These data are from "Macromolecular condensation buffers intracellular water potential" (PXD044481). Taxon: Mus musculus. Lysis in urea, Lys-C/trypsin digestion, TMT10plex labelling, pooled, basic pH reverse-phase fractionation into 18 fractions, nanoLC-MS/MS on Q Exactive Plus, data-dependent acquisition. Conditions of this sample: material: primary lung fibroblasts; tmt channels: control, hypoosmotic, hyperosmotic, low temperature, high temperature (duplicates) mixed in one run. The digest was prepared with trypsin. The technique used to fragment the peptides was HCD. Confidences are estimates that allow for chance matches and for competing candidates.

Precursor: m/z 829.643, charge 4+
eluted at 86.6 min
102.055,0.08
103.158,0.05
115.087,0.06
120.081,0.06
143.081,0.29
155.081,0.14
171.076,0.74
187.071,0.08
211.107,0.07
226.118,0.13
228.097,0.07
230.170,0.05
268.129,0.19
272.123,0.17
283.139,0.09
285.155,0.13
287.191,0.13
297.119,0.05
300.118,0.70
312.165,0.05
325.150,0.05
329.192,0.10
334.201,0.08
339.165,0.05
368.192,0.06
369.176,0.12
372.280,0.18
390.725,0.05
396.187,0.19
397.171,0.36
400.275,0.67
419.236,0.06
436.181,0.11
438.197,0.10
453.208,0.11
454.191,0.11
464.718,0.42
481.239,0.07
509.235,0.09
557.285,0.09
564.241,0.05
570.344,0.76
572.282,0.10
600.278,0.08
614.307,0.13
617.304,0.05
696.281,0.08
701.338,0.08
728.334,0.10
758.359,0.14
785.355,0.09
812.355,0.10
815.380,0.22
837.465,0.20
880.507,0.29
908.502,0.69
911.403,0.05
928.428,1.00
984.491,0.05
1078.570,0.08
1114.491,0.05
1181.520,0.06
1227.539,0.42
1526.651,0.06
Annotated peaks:
y3+: 329.192
y5+: 557.285
y6+: 614.307
y7+: 701.338
y8+: 758.359
y9+: 815.380
y10+: 928.428
y10++: 464.718
y12+: 1114.491
y13+: 1227.539
y16+: 1526.651
y17++: 812.355
b1+: 287.191
b2+: 400.275
b4+: 570.344
b7+: 837.465
b8+: 908.502
b10+: 1078.570
y3-NH3+: 312.165
y10-NH3+: 911.403
a2+: 372.280
a8+: 880.507
P(ox)G-CO internal: 143.081
GP internal: 155.081
P(ox)G internal: 171.076
GE internal: 187.071
PP(ox) internal: 211.107
PQ internal: 226.118
P(ox)GG internal: 228.097
P(ox)GP internal: 268.129
GPQ internal: 283.139
P(ox)GE internal: 300.118
GPP(ox)G internal: 325.150
PP(ox)GA internal: 339.165
P(ox)GPQ internal: 396.187
PP(ox)GE internal: 397.171
P(ox)GPP(ox)G internal: 438.197
P(ox)GPQG internal: 453.208
P(ox)GPP(ox)GA internal: 509.235
P(ox)GPQGF internal: 600.278
imm. E: 102.055
imm. F: 120.081
whole tag: 230.170
Putative peptide: (tmt)-GLP(ox)GPP(ox)GAP(ox)GPQGFQGPP(ox)GEP(ox)GEP(ox)GGSGPMGPR (medium, 70%)
Neutral mass: 3314.543 Da